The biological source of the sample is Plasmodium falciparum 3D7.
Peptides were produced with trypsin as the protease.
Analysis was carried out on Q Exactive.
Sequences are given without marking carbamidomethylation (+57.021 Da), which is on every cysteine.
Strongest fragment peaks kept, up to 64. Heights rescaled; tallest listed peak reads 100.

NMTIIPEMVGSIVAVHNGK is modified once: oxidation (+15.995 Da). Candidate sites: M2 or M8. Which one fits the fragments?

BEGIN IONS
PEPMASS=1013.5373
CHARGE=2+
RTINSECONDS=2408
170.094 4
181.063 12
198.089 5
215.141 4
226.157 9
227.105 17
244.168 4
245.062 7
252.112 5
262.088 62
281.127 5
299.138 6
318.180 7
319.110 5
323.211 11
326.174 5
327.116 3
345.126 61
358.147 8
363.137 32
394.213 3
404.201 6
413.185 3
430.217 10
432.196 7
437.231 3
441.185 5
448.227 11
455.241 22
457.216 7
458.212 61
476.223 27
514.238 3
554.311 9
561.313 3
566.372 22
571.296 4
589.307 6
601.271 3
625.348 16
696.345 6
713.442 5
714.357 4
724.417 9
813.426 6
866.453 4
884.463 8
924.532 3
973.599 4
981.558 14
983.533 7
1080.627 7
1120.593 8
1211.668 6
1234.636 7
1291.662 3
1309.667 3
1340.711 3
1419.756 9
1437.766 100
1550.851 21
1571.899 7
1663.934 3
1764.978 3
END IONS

Assigned site M2: NM[Oxidation]TIIPEMVGSIVAVHNGK. Judged by b2 at 262.088, b3 at 363.137 and y14 at 1437.766, the fit is to M2 and not to M8.

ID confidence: 90%
Peak assignments: 198.089 -> b2-CH4SO, 215.141 -> internal TI, 227.105 -> internal PE, 245.062 -> b2-NH3, 252.112 -> internal HN, 262.088 -> b2, 299.138 -> b3-CH4SO, 318.180 -> y3, 345.126 -> b3-H2O, 358.147 -> internal PEM, 363.137 -> b3, 437.231 -> y4-H2O, 448.227 -> a4, 455.241 -> y4, 457.216 -> internal PEMV, 458.212 -> b4-H2O, 476.223 -> b4, 514.238 -> internal PEMVG, 554.311 -> y5, 561.313 -> a5, 571.296 -> b5-H2O, 589.307 -> b5, 601.271 -> internal PEMVGS, 625.348 -> y6, 724.417 -> y7, 924.532 -> y9, 981.558 -> y10, 1080.627 -> y11, 1211.668 -> y12, 1340.711 -> y13, 1419.756 -> y14-H2O, 1437.766 -> y14, 1550.851 -> y15, 1663.934 -> y16, 1764.978 -> y17